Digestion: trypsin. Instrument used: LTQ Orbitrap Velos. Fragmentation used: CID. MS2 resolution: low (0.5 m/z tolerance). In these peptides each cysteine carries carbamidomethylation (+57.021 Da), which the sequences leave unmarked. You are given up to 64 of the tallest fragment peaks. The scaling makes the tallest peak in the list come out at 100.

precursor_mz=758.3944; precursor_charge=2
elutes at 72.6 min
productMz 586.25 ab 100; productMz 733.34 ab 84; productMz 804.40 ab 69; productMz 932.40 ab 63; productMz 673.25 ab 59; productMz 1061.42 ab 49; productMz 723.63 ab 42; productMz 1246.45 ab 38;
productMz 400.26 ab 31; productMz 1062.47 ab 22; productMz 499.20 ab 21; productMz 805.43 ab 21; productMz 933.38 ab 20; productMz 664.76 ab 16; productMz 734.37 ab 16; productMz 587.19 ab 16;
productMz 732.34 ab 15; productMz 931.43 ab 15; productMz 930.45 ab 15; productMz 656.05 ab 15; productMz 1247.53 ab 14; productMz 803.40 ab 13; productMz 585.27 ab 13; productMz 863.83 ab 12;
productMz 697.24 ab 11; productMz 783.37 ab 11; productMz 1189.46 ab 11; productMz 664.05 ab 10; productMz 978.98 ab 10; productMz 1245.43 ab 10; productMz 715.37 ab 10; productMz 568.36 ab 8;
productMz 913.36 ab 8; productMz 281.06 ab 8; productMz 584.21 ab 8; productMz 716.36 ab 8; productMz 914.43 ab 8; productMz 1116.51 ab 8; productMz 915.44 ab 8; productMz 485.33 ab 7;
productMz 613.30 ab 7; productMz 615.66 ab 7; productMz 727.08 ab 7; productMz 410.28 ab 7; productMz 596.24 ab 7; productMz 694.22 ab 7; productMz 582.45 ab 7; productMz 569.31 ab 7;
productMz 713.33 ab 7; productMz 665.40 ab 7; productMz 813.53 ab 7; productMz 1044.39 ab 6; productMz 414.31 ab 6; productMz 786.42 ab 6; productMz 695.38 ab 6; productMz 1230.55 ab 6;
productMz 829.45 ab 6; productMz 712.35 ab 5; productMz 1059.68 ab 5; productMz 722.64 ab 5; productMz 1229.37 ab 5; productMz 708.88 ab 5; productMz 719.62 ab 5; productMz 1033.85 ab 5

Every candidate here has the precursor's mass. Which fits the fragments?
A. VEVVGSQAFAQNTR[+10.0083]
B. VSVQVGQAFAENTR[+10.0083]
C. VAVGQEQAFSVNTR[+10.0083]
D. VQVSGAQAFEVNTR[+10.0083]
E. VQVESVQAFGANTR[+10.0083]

Result: C, VAVGQEQAFSVNTR[+10.0083]. b and y ion matches: 4 for A, 7 for B, 17 for C, 7 for D and 5 for E.

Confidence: 0.99
Fragment ions: y3 400.26 | y4 499.20 | y5 586.25 | y6 733.34 | y7 804.40 | y8 932.40 | y9 1061.42 | y10 1189.46 | y11 1246.45 | y12++ 673.25 | y13++ 708.88 | b6 584.21 | b7 712.35 | b8 783.37 | b9 930.45 | b11 1116.51 | b12 1230.55 | y6-H2O 715.37 | y7-H2O 786.42 | y9-NH3 1044.39 | b7-H2O 694.22 | b9-NH3 913.36 | y5 M+1 587.19 | y6 M+1 734.37 | y7 M+1 805.43 | y8 M+1 933.38 | y9 M+1 1062.47 | y11 M+1 1247.53